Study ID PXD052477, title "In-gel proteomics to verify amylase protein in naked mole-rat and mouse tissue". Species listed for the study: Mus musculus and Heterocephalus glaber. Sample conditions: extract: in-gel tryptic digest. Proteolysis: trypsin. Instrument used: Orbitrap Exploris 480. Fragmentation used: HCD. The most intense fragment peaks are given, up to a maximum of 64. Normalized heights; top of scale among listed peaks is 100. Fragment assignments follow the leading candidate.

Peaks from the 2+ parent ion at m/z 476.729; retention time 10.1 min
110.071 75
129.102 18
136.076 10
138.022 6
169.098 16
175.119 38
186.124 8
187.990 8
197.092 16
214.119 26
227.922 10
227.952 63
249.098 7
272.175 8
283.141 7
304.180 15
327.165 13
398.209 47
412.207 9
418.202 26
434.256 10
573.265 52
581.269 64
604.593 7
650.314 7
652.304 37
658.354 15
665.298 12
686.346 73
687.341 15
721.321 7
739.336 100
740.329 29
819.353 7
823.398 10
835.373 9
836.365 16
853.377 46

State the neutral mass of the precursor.
Evaluating 2 × (m/z − 1.00728) gives 951.443 Da.

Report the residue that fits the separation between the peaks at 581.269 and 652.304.
gap=71.035; residue=alanine (A); residue mass=71.037

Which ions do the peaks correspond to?
136.076	imm Y
175.119	y1
186.124	a2
197.092	b2-NH3
214.119	b2
283.141	b3-H2O
418.202	y3
581.269	y4
652.304	y5
721.321	y6-H2O
739.336	y6
835.373	y7-H2O
836.365	y7-NH3
853.377	y7

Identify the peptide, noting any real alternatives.
VNSAYQDR - high

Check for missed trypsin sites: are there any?
None were missed.

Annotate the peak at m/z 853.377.
m/z 853.377: y7, the last 7 residues (NSAYQDR), charge 1+.

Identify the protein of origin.
Aggrecan core protein (GW7_08809, G5CA84, Heterocephalus glaber), residues 96 to 103; the same sequence is also encoded elsewhere (other genes: 1).

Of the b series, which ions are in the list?
b2.